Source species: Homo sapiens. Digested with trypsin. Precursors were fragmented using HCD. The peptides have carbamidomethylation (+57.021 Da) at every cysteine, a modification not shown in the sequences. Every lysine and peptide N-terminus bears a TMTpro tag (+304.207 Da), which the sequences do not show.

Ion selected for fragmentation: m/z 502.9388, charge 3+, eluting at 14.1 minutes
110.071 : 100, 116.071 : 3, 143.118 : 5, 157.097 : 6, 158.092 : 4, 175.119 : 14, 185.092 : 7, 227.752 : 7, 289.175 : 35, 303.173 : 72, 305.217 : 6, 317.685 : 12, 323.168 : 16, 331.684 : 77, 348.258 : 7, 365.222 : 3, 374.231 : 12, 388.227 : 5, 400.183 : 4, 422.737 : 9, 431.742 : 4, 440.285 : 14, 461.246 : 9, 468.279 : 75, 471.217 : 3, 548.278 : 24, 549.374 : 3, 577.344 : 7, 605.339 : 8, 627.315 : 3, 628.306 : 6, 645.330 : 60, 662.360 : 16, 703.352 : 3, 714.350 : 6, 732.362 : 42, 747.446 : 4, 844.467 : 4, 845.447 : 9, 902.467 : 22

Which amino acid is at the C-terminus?
Arginine, symbol R.

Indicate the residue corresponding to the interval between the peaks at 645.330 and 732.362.
It works out to 87.032, which fits serine (S) (residue mass 87.032).

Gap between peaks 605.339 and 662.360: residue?
Gap 57.021: glycine (G), residue mass 57.021.

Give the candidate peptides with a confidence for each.
YHGLSPSSQAR (high)

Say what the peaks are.
110.071 [imm H], 157.097 [int. SP-CO], 158.092 [y1-NH3], 175.119 [y1], 185.092 [int. SP], 303.173 [b2^2], 305.217 [cleaved tag], 323.168 [y6^2], 331.684 [b3^2], 388.227 [b4^2], 400.183 [int. PSSQ], 422.737 [b5-H2O^2], 431.742 [b5^2], 440.285 [a1], 461.246 [y4], 468.279 [b1], 471.217 [int. PSSQA], 548.278 [y5], 577.344 [a2], 605.339 [b2], 627.315 [y6-H2O], 628.306 [y6-NH3], 645.330 [y6], 662.360 [b3], 714.350 [y7-H2O], 732.362 [y7], 844.467 [b5-H2O], 845.447 [y8], 902.467 [y9]